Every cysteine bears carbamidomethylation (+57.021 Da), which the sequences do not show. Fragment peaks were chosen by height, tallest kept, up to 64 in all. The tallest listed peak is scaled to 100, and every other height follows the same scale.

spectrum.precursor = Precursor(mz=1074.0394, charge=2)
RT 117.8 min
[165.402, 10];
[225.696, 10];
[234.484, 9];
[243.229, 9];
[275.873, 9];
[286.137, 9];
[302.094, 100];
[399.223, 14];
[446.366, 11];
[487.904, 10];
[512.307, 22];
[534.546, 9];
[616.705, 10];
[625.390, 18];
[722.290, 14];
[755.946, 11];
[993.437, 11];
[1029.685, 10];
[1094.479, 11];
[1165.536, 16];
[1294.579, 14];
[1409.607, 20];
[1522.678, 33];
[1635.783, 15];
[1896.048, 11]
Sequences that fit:
1) SPTLLLLDEATSALDSESER (moderate)
2) SPTILLLDEATSALDSESER (very low)
The sequence fits with Ile and with Leu.
Observed mass: 2146.064 Da
Peak annotations under the best match:
y(6)	722.290
y(9)	993.437
y(10)	1094.479
y(11)	1165.536
y(12)	1294.579
y(13)	1409.607
y(14)	1522.678
y(15)	1635.783
b(3)	286.137
b(4)	399.223
b(5)	512.307
b(6)	625.390

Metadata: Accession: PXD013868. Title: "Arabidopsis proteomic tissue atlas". The origin of the sample is Arabidopsis thaliana. Recorded for this sample: strain: Columbia-0; genotype: wild type. Proteolytic enzyme: trypsin. Which instrument and fragmentation? Q Exactive HF and HCD.